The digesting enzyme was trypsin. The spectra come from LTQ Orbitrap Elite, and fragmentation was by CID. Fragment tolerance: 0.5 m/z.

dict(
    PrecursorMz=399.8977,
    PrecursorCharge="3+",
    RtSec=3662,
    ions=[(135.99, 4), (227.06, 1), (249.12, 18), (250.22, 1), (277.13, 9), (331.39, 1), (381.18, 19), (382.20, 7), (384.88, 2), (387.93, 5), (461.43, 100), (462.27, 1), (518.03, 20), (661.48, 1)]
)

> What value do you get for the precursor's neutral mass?
A neutral mass of 1196.671 Da follows from (m/z − 1.00728) × 3.

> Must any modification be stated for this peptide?
Modifications to report: none.

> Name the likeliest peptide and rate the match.
YLFLFRPNK (high)

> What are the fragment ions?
{"249.12": "a2", "277.13": "b2", "387.93": "y6(2+)", "461.43": "y7(2+)", "518.03": "y8(2+)", "661.48": "y5"}

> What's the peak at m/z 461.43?
Assignment for m/z 461.43: y7(2+), i.e. the last 7 residues (FLFRPNK), charge 2+.

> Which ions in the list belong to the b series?
b2.